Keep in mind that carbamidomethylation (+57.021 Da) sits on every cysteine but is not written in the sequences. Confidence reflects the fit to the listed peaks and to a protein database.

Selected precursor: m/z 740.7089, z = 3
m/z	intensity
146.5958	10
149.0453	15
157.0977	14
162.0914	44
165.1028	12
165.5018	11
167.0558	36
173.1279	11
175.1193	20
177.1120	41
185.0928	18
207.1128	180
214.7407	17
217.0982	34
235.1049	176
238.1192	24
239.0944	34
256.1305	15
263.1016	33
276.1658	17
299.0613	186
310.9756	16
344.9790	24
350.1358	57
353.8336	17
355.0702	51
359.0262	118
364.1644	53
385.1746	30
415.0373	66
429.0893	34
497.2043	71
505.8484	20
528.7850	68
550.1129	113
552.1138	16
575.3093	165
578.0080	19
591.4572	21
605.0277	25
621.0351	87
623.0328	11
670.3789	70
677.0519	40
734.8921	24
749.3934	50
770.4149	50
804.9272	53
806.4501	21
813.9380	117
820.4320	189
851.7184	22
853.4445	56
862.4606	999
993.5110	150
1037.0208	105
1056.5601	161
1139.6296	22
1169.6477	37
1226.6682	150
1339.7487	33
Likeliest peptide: FSFDPSAELGLHVASCLLTR (0.99)
PTMs: only the fixed ones | Elemental formula: C99H154N26O30S | Theoretical neutral mass: 2219.1045 Da | Explained intensity: 69% | Cleavages seen: 14 of 19 | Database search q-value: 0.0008 | Protein: NADH-cytochrome b5 reductase-like protein (CBR2, P83291) | Residues: 98-117 | Observed mass: 2219.105 Da | Order not shown by the fragments: F3-D4, H12-V13, S15-L18
Annotated peaks:
y1+	175.1193
y2+	276.1658
y6+	749.3934
y7+	820.4320
y9+	1056.5601
y9++	528.7850
y10+	1169.6477
y11+	1226.6682
y12+	1339.7487
y12++	670.3789
y13++	734.8921
y14++	770.4149
y15++	813.9380
y16++	862.4606
y18++	993.5110
y19++	1037.0208
b2+	235.1049
b4+	497.2043
y15-H2O++	804.9272
y16-H2O++	853.4445
b2-H2O+	217.0982
b3-H2O+	364.1644
a2+	207.1128
internal PS-CO	157.0977
internal PS	185.0928
internal PSA-H2O	238.1192
internal PSA	256.1305
internal FD	263.1016
internal SFD	350.1358

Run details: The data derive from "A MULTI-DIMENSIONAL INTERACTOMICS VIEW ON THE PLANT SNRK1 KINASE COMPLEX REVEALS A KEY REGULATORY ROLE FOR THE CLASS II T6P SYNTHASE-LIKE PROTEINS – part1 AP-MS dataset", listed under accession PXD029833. The sample comes from Arabidopsis thaliana. Proteolytic enzyme: trypsin.